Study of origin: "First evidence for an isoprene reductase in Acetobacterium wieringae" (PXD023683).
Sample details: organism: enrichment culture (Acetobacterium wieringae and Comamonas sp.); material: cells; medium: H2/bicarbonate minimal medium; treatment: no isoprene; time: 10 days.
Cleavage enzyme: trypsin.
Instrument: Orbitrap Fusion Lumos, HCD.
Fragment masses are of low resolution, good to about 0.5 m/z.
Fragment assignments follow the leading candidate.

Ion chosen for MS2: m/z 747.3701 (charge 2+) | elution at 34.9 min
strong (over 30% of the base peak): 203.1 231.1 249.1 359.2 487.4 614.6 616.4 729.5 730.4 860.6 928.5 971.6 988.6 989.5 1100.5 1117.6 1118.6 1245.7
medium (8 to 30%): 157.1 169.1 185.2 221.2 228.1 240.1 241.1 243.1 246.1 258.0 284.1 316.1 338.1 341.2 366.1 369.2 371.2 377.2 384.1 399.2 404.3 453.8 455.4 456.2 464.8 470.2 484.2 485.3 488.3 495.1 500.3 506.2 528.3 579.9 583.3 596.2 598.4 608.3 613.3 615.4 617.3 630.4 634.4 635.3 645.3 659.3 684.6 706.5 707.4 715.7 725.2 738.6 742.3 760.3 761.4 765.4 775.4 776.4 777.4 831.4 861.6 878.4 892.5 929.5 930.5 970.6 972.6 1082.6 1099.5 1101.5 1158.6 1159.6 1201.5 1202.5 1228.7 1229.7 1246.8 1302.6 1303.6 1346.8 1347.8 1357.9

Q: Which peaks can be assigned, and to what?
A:
221.2  a2
231.1  b2-H2O
246.1  y2
249.1  b2
359.2  y3
377.2  b3
487.4  y4
506.2  b4
598.4  y5-H2O
616.4  y5
634.4  b5
729.5  y6
730.4  y6 M+1
738.6  prec-H2O++
765.4  b6
860.6  y7
861.6  y7 M+1
878.4  b7
971.6  y8-NH3
972.6  y8-NH3 M+1
988.6  y8
989.5  y8 M+1
1117.6  y9
1118.6  y9 M+1
1228.7  y10-NH3
1229.7  y10-NH3 M+1
1245.7  y10
1246.8  y10 M+1
1346.8  y11
1347.8  b11

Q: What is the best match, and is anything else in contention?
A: M[+15.9949]TQEQMLEQIVK
Assignment confidence: 0.99

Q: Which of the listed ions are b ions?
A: b2, b3, b4, b5, b6, b7 and b11.

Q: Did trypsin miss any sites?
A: It has none.

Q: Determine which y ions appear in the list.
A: y2, y3, y4, y5, y6, y7, y8, y9, y10 and y11.